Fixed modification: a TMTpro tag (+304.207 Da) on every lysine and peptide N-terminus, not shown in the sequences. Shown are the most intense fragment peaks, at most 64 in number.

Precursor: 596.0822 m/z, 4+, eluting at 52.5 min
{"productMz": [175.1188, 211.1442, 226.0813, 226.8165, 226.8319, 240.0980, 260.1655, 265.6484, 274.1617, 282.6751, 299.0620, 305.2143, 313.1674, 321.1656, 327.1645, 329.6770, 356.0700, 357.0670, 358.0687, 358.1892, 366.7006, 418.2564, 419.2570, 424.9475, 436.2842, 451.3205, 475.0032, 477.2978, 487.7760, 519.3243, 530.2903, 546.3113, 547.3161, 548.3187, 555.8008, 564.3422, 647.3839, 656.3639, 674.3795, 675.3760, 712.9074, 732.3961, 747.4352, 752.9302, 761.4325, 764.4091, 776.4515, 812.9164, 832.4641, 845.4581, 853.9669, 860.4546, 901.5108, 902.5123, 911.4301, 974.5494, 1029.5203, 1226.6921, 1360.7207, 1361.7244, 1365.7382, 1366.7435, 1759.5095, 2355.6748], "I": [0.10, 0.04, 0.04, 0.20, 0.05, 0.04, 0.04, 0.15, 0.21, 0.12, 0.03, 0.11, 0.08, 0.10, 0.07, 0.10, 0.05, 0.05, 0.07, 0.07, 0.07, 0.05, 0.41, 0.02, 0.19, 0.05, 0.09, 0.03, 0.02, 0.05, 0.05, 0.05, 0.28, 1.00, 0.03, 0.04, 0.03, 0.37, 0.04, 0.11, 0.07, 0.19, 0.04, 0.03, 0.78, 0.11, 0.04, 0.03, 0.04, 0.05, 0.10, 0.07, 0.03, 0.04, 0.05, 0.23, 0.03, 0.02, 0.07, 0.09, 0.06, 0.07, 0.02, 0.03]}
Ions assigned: 175.1188: y1, 548.3187: y4, 656.3639: y8²⁺, 712.9074: y9²⁺, 761.4325: y10²⁺, 853.9669: y12²⁺, 419.2570: b1, 547.3161: b2, 675.3760: b3, 732.3961: b4, 860.4546: b5, 845.4581: y12-NH3²⁺, 530.2903: b2-NH3, 519.3243: a2, 647.3839: a3, 832.4641: a5, 211.1442: PI internal, 764.4091: SEKD internal, 974.5494: PISEKD internal, 305.2143: whole tag
Candidates, best first:
- NQQGQPISEKDPLYR (almost certain)
Calculated monoisotopic mass: 2380.2996 Da
Error: +0.0 ppm
Explained intensity: 60%
Protein's organism: Bdellovibrio bacteriovorus
Observed mass: 2380.300 Da
Stretches of unproven order: S8-D11, P12-Y14

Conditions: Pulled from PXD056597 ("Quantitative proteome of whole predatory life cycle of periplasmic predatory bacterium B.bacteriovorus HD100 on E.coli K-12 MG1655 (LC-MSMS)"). Sample source (organism): Bdellovibrio bacteriovorus HD100. Recorded for this sample: strain: HD100 and K-12 MG1655; material: cell pellet; genotype: wild type; medium: Ca/HEPES buffer. The enzyme used for digestion was trypsin. Instrument | Orbitrap Fusion Lumos.